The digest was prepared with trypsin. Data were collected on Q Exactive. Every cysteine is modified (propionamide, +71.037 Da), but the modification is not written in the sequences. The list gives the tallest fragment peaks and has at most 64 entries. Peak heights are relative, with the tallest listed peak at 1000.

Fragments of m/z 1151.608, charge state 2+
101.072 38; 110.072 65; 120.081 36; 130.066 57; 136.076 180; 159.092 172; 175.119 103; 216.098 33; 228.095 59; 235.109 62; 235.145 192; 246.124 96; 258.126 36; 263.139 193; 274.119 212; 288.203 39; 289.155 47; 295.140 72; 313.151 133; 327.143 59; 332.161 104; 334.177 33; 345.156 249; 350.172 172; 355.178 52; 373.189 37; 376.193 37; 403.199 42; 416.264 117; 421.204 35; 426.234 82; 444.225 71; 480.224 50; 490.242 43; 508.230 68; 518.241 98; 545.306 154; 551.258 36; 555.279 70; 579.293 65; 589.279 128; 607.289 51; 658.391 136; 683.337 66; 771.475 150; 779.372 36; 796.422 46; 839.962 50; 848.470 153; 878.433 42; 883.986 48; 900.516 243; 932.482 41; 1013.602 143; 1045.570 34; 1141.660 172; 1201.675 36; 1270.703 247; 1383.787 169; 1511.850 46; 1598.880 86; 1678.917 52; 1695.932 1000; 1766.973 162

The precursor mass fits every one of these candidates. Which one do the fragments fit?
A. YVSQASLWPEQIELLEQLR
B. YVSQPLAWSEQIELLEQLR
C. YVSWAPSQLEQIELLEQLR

Candidate C: YVSWAPSQLEQIELLEQLR. Matched b and y ions: 12 for A, 12 for B and 20 for C.

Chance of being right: 99%
Peak annotations: 101.07 imm(Q) | 136.08 imm(Y) | 159.09 imm(W) | 175.12 y1+ | 216.10 internal SQ | 235.15 a2+ | 246.12 internal SW-CO | 258.13 internal WA | 263.14 b2+ | 274.12 internal SW | 288.20 y2+ | 295.14 internal PSQ-H2O | 313.15 internal PSQ | 327.14 internal SWA-H2O | 332.16 b3-H2O+ | 345.16 internal SWA | 350.17 b3+ | 355.18 internal WAP | 373.19 internal VSW | 416.26 y3+ | 426.23 internal PSQL | 444.23 internal VSWA | 518.24 b4-H2O+ | 545.31 y4+ | 555.28 internal PSQLE | 579.29 a5+ | 589.28 b5-H2O+ | 607.29 b5+ | 658.39 y5+ | 683.34 internal PSQLEQ | 771.48 y6+ | 839.96 y14-NH3++ | 848.47 y14++ | 883.99 y15++ | 900.52 y7+ | 1013.60 y8+ | 1141.66 y9+ | 1270.70 y10+ | 1383.79 y11+ | 1511.85 y12+ | 1598.88 y13+ | 1678.92 y14-NH3+ | 1695.93 y14+ | 1766.97 y15+